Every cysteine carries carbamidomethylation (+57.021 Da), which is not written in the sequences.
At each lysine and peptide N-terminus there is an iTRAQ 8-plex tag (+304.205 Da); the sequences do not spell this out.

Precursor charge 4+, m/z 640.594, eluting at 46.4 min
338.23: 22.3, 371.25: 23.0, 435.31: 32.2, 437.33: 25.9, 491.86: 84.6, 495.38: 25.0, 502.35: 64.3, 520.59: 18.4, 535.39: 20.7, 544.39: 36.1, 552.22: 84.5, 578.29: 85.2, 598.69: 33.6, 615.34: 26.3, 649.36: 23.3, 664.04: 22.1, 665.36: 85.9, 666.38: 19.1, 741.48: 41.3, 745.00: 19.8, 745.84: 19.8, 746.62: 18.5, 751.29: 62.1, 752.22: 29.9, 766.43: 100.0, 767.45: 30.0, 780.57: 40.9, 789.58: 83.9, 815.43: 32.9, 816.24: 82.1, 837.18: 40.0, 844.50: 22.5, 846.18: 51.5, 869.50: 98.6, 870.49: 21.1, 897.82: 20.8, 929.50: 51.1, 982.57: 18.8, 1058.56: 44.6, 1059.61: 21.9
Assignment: GTDYQLSKEYTLDVYR
Reliability: near certain
Monoisotopic mass: 2558.3478 Da; Backbone bonds with an ion: 11 of 15
Ions assigned: 338.23 [y2], 437.33 [y3], 552.22 [y4], 665.36 [y5], 766.43 [y6], 929.50 [y7], 1058.56 [y8], 789.58 [y10^2], 846.18 [y11^2], 578.29 [b3], 741.48 [b4], 371.25 [b4^2], 869.50 [b5], 982.57 [b6], 751.29 [b8^2], 816.24 [b9^2], 897.82 [b10^2], 435.31 [a2], 535.39 [b7^2 or y4-NH3], 666.38 [y5+i], 767.45 [y6+i], 870.49 [b5+i], 1059.61 [y8+i]

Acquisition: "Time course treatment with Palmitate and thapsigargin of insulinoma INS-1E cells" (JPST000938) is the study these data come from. The sample is from Rattus rattus. Conditions of this sample: material: INS-1E insulinoma cells; strain: INS-1E. Digest: trypsin. Acquisition: CID on LTQ Orbitrap Velos. Fragment m/z values are accurate only to about 0.5.